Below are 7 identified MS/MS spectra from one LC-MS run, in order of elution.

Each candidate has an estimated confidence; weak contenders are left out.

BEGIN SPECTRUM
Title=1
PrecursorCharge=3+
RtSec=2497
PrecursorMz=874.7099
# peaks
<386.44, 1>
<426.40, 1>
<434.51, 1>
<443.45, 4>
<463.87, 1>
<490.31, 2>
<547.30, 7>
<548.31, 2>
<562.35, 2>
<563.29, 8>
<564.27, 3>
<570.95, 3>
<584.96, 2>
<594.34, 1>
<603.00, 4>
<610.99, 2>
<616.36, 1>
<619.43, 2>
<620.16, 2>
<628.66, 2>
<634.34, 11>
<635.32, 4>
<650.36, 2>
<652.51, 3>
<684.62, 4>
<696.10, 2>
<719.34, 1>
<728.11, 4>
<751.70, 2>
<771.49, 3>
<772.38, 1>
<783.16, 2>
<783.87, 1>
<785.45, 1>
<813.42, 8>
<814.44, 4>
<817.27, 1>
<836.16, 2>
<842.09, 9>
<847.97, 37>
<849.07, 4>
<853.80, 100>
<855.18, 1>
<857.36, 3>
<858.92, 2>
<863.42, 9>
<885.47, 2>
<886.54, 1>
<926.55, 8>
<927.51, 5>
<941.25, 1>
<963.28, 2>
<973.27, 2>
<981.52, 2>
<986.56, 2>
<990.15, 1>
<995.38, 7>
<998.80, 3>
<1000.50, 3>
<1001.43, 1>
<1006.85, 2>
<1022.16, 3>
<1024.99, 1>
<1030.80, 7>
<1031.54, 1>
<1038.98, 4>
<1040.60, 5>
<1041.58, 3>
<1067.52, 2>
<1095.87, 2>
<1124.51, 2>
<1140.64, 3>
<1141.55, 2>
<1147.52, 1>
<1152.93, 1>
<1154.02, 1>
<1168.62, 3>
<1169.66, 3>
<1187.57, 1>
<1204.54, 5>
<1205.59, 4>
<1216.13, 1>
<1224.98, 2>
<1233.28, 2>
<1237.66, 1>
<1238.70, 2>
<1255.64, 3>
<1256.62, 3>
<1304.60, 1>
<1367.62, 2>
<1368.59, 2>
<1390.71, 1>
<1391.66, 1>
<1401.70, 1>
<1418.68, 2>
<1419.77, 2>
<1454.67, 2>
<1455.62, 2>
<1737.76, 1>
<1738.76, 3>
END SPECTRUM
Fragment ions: {"634.34": "y8", "563.29": "b3", "813.42": "b5", "547.30": "y7", "1040.60": "b7", "1204.54": "y13", "814.44": "b5 iso1", "728.11": "y15^2", "635.32": "y8 iso1", "603.00": "y13^2", "1205.59": "y13 iso1", "684.62": "y14^2", "1140.64": "a8", "1168.62": "b8", "1041.58": "b7 iso1", "1000.50": "y11", "1255.64": "b9", "771.49": "y9", "564.27": "b3 iso1", "650.36": "b4", "1418.68": "b10", "885.47": "y10", "1368.59": "y14 iso1", "1419.77": "b10 iso1", "1367.62": "y14", "548.31": "y7 iso1", "1455.62": "y15 iso1", "1454.67": "y15", "1001.43": "y11 iso1", "772.38": "y9 iso1", "886.54": "y10 iso1", "1147.52": "y12"}
ID: (tmt)-SMDSYLNQSYGM(ox)DNHSGGGGGSR
Certainty: 99%
Also possible: -
From protein: DBIRD complex subunit ZNF326 (ZNF326, Q5BKZ1)

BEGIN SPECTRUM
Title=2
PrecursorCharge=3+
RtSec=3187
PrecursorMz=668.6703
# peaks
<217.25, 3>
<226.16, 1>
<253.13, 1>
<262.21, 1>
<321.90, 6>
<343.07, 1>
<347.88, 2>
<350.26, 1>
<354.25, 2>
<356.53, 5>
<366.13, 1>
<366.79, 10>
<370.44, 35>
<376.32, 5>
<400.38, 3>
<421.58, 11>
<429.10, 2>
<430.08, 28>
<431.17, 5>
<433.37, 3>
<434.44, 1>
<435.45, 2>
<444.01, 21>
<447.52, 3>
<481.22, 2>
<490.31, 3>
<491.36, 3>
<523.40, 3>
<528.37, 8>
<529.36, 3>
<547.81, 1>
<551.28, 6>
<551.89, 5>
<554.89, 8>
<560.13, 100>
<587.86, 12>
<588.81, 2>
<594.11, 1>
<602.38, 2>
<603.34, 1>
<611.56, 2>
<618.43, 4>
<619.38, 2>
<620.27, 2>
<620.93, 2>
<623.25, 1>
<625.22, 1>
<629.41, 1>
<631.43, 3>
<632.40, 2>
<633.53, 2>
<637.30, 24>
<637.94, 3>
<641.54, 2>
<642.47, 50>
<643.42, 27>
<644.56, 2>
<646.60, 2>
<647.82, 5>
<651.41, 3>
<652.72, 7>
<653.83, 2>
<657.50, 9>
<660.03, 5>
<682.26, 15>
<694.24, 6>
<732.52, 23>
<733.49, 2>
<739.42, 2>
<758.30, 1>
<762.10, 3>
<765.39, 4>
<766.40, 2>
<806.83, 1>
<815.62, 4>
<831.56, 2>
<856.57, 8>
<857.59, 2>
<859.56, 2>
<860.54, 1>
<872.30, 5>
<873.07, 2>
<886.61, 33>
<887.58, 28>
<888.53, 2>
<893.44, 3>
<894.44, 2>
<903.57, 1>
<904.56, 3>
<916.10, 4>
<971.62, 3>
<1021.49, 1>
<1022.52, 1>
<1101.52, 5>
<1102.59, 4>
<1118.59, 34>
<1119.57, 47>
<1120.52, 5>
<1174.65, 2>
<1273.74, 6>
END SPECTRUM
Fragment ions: {"560.13": "y9^2", "642.47": "b4", "370.44": "b5^2", "1118.59": "y9", "886.61": "b6", "643.42": "b4 iso1", "444.01": "b6^2", "682.26": "y11^2", "528.37": "b3", "376.32": "y3", "618.43": "y5", "765.39": "y6", "490.31": "y4", "529.36": "b3 iso1", "400.38": "b2", "893.44": "y7", "447.52": "y7^2", "739.42": "b5", "766.40": "y6 iso1", "619.38": "y5 iso1"}
ID: (tmt)-GLQNPFPQQM(ox)QNNSR
Certainty: 99%
Also possible: -
From protein: Mitotic checkpoint serine/threonine-protein kinase BUB1 beta (BUB1B, O60566)

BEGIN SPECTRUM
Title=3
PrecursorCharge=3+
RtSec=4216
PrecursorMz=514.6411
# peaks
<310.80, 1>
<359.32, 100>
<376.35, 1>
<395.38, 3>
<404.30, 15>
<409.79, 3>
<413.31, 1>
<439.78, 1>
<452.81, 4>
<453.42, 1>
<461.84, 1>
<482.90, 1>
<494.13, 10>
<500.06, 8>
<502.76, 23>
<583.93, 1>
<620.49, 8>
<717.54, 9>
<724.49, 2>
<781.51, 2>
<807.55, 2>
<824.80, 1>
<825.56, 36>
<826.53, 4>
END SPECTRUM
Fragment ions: {"359.32": "y4^2 or y1-NH3", "825.56": "b6", "404.30": "b6-H2O^2", "717.54": "y4", "620.49": "y3", "826.53": "b6 iso1", "452.81": "b7-H2O^2", "409.79": "y5^2", "807.55": "b6-H2O", "724.49": "b5"}
ID: (tmt)-QPPATTPPFK(tmt)
Certainty: 90%
Also possible: -
From protein: E3 ubiquitin-protein ligase RNF213 (RNF213, Q63HN8)

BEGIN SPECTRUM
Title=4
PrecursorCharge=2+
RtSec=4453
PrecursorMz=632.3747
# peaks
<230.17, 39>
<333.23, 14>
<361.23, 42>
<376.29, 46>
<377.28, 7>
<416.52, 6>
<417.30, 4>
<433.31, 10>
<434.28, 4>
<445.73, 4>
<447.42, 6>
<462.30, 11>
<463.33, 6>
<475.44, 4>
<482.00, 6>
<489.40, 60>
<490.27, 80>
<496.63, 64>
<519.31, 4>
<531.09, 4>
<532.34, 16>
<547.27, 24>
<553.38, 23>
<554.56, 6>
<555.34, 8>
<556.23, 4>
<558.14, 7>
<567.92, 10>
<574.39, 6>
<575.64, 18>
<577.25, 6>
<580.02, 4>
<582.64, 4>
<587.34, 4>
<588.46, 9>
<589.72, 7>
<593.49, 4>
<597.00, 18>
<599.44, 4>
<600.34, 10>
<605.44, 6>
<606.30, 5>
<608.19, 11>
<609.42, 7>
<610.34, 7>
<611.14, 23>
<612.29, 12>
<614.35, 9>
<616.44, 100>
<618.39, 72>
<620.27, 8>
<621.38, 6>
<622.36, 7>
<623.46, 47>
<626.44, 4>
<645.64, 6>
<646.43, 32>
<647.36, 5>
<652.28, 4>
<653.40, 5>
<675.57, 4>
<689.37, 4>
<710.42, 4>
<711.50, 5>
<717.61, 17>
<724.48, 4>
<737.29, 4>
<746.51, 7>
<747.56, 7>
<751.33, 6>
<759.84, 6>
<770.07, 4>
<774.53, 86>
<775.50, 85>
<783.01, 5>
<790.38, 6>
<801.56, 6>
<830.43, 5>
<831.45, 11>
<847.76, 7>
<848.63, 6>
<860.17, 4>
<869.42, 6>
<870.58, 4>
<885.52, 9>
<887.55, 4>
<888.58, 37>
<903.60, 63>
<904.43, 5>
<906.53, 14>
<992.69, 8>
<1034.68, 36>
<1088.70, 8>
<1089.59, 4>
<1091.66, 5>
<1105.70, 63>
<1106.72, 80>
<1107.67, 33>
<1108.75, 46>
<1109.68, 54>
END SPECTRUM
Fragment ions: {"774.53": "y5", "490.27": "b2", "618.39": "y3", "903.60": "y6", "489.40": "y2", "623.46": "prec-H2O^2", "376.29": "y1", "361.23": "b1", "888.58": "b6", "646.43": "b4", "547.27": "b3", "717.61": "y4", "333.23": "a1", "462.30": "a2", "600.34": "y3-H2O", "885.52": "y6-H2O", "377.28": "y1 iso1", "647.36": "b4 iso1", "904.43": "y6 iso1", "519.31": "a3"}
ID: (tmt)-MEGVELK(tmt)
Certainty: 99%
Also possible: -
From protein: BCL2/adenovirus E1B 19 kDa protein-interacting protein 2 (BNIP2, Q12982)

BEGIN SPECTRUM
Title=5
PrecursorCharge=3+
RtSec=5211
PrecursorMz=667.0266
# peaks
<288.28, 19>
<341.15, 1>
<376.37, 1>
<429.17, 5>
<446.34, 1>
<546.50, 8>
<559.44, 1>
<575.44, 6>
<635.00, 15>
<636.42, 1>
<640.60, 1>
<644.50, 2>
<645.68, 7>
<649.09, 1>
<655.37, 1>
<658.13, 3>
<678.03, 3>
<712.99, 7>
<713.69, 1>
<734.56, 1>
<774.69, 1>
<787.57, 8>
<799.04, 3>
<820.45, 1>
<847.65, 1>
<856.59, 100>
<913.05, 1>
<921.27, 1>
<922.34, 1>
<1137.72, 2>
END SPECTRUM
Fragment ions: {"856.59": "b13^2", "288.28": "y2", "712.99": "y12^2", "645.68": "y5", "575.44": "b3", "799.04": "b12^2", "678.03": "b10^2"}
ID: (tmt)-SEEVRPNIAEIEDIR
Certainty: 99%
Also possible: -
From protein: Kinesin-like protein KIF20B (KIF20B, Q96Q89)

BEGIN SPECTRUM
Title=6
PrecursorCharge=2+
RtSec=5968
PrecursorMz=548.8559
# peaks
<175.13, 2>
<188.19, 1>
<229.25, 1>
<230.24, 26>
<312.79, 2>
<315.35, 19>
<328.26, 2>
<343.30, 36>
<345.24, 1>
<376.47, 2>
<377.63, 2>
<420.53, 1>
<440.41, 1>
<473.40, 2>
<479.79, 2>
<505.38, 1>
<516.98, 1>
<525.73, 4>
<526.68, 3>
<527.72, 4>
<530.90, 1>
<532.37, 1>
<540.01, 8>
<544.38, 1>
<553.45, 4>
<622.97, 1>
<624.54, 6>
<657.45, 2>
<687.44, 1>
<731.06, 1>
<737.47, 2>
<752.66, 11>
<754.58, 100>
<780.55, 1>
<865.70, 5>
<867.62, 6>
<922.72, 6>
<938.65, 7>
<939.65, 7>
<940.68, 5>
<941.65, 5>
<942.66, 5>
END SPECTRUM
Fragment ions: {"754.58": "y7", "343.30": "b1", "315.35": "a1", "752.66": "b5", "540.01": "prec-H2O^2", "624.54": "b4", "922.72": "b7", "865.70": "b6", "553.45": "b3"}
ID: (tmt)-LPLAQLGR
Certainty: 99%
Also possible: -
From protein: WD repeat-containing protein 25 (WDR25, Q64LD2)

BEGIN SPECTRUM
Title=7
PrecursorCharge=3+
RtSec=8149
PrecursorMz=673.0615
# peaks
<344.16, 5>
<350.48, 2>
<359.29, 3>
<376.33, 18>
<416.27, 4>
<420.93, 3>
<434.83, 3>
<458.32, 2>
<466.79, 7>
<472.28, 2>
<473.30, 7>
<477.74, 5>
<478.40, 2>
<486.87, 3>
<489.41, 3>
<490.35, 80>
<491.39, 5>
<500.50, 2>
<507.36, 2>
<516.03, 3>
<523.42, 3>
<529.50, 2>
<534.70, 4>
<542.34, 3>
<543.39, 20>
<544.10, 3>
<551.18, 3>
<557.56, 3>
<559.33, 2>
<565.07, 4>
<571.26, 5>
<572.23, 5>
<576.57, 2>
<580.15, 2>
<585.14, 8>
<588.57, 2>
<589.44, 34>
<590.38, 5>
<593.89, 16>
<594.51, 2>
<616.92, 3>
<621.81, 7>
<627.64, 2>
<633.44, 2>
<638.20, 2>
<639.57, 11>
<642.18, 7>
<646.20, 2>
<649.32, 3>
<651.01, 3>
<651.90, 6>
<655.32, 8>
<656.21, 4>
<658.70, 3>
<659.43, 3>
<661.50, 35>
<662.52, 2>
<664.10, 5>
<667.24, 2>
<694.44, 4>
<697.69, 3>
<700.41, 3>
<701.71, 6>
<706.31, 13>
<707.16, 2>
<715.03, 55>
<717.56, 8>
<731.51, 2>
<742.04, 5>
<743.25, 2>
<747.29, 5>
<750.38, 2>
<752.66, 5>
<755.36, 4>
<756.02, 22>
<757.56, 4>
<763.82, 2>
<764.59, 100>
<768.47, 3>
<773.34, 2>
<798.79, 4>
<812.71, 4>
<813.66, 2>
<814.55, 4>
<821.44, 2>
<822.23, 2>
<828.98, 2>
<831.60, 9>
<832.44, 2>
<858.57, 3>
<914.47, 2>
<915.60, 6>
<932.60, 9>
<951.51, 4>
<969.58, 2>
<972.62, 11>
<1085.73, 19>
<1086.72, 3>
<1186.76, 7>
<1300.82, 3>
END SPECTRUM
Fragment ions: {"764.59": "b12^2", "490.35": "y2", "715.03": "b11^2", "589.44": "y3", "543.39": "b8^2", "1085.73": "b8", "376.33": "y1", "593.89": "b9^2", "706.31": "b11-H2O^2 or b11-NH3^2", "972.62": "b7", "932.60": "y6", "831.60": "y5", "717.56": "y4", "585.14": "b9-H2O^2", "1186.76": "b9", "473.30": "y2-NH3", "915.60": "y6-NH3", "590.38": "y3 iso1", "491.39": "y2 iso1", "814.55": "y5-NH3", "757.56": "b5", "1086.72": "b8 iso1", "1300.82": "b10", "858.57": "b6", "523.42": "y7^2", "529.50": "b3", "832.44": "y5 iso1"}
ID: (tmt)-VLSLDTNITNQVNK(tmt)
Certainty: 99%
Also possible: -
From protein: DNA polymerase epsilon catalytic subunit A (POLE, Q07864)

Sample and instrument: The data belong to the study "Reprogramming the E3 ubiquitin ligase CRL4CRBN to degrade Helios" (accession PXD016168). Derived from Homo sapiens. Experimental condition: run type: fraction series; strain: Jurkat; material: cells; health: T-cell acute lymphoblastic leukemia cell line; time: 4 hours; tmt channels: vehicle (DMSO) x3, ALV1 1 µM, ALV2 1 µM; fraction: 16. Digestion of the proteins employed trypsin. Acquisition: CID on Orbitrap Fusion Lumos. Fragment tolerance: 0.5 m/z.